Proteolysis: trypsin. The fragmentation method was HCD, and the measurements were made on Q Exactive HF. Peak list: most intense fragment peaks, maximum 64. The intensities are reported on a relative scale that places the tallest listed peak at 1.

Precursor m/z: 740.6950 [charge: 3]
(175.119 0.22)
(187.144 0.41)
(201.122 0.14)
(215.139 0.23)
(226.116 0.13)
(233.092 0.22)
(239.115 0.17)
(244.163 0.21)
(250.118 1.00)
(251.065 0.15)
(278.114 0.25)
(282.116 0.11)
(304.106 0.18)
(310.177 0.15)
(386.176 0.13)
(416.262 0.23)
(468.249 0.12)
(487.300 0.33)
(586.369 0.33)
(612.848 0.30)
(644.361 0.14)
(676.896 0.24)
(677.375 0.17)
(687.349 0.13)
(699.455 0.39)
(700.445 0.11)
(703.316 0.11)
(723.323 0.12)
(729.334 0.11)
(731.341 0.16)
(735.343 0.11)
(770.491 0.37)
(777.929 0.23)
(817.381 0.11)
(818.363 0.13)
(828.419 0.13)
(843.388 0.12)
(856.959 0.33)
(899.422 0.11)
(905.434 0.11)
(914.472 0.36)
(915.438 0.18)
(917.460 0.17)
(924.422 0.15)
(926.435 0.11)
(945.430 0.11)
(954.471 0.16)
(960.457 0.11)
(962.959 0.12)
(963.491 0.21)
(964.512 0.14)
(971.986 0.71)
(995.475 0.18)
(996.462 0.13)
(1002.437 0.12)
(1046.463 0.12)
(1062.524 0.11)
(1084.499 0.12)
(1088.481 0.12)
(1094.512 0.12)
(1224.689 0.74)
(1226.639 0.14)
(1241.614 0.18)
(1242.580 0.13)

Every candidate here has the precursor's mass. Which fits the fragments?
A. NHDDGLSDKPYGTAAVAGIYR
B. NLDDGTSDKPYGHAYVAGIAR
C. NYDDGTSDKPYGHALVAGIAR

NYDDGTSDKPYGHALVAGIAR, labeled C.

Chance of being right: 99%
Marked peaks: y1 (175.119), a2 (250.118), b2 (278.114), y4 (416.262), y5 (487.300), y6 (586.369), y12^2 (612.848), y13^2 (676.896), y7 (699.455), y8 (770.491), y15^2 (777.929), y17^2 (856.959), y18^2 (914.472), y19^2 (971.986), y12 (1224.689)